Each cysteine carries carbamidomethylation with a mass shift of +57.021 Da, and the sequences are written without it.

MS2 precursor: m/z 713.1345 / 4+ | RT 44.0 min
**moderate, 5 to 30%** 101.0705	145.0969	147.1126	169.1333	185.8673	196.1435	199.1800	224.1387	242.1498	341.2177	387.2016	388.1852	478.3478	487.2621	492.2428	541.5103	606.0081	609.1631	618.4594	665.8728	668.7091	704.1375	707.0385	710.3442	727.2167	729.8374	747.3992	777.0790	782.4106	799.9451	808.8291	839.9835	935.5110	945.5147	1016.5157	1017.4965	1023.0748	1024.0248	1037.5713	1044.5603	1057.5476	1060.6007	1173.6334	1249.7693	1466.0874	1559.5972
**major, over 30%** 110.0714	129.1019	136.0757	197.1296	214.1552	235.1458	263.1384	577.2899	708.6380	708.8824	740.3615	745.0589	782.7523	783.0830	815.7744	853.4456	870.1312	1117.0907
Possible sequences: {"QIYVISTVTRPVPLEHYLFTGNSSK": "90%"}
Elemental formula: C131H205N33O38
Monoisotopic mass: 2848.5123 Da
Precursor error: -1.2 ppm
Measured neutral mass: 2848.509 Da
Identified fragments: 101.0705 [a1], 110.0714 [imm. H], 129.1019 [y1-H2O], 136.0757 [imm. Y], 147.1126 [y1], 169.1333 [int PV-CO], 197.1296 [int PV], 214.1552 [a2], 224.1387 [b2-H2O], 235.1458 [int YV-CO], 242.1498 [b2], 263.1384 [int YV], 387.2016 [b3-H2O], 388.1852 [b3-NH3], 487.2621 [b4-NH3], 492.2428 [y5], 577.2899 [y10 2+], 708.6380 [prec-H2O 4+], 708.8824 [prec-NH3 4+], 740.3615 [y7], 745.0589 [y20 3+], 782.7523 [y21 3+], 783.0830 [y21 3+ isotope], 815.7744 [y22 3+], 839.9835 [b15-H2O 2+], 853.4456 [y8], 870.1312 [y23 3+], 1016.5157 [y9], 1117.0907 [y20 2+], 1173.6334 [y21 2+]

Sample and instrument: The sample was taken from Homo sapiens. Protein cleavage by trypsin. Acquired with HCD fragmentation.